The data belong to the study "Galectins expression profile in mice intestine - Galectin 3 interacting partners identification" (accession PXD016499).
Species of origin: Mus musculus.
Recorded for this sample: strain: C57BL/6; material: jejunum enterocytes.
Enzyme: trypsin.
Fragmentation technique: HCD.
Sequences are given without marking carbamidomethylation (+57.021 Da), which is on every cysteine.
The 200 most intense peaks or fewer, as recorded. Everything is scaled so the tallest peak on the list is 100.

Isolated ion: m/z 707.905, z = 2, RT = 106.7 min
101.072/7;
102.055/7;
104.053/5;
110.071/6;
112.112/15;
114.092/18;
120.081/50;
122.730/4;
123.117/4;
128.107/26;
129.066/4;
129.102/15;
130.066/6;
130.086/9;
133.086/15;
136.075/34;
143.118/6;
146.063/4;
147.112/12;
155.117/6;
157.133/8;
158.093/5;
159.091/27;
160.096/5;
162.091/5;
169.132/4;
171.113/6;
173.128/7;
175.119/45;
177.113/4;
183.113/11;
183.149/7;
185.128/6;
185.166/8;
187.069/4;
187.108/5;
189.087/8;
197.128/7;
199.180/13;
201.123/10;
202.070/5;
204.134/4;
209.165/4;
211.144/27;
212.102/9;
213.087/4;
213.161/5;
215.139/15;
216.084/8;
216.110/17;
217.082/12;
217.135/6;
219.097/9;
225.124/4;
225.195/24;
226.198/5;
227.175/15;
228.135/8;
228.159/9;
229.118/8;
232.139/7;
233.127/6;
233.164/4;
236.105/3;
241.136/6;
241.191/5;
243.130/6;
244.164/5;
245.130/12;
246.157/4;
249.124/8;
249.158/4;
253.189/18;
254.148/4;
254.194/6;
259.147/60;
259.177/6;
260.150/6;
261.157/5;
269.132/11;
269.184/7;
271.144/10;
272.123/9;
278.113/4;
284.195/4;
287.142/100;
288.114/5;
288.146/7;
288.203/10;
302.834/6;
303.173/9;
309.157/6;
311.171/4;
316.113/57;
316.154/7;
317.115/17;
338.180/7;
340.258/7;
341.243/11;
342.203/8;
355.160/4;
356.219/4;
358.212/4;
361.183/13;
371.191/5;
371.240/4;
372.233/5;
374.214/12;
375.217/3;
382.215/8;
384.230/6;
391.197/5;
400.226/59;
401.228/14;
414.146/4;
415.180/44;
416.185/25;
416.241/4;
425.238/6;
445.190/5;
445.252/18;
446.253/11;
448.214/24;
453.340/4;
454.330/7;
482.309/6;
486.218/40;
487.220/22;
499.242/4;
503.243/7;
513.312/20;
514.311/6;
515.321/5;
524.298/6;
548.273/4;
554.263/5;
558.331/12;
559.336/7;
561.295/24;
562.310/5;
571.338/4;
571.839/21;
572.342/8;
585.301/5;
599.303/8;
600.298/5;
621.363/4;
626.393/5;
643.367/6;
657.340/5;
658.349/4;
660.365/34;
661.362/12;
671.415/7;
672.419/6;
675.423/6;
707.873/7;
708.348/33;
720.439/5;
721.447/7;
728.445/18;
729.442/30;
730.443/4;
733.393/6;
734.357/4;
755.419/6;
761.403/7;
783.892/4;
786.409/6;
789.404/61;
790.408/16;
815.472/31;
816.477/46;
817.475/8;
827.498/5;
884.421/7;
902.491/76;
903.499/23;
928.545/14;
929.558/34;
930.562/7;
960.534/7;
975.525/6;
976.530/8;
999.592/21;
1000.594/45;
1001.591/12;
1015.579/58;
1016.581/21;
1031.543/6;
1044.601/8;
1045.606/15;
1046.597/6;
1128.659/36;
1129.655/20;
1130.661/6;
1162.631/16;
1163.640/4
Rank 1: LLM[Oxidation]ALLEKSAVPN (good)
Modifications: oxidation on M3; Elemental formula: C63H111N15O19S; Theoretical neutral mass: 1413.7901 Da; Cleavages seen: 7 of 12; Source protein: Fanconi anemia group D2 protein homolog (Fancd2, Q80V62); Residues: 1135-1147; Taxon: Mus musculus; Residues the ladder does not order: E7-K8, A10-N13
Fragment assignments: 400.226: y4; 1015.579: b9; 1016.581: b9 13C; 445.252: b4; 227.175: b2; 928.545: b8; 401.228: y4 13C; 199.180: a2; 374.214: b3; 558.331: b5; 446.253: b4 13C; 212.102: y2-18; 102.055: imm. E; 671.415: b6; 559.336: b5 13C; 104.053: imm. M; 213.087: y2-17; 209.165: b2-18; 311.171: y3-18; 375.217: b3 13C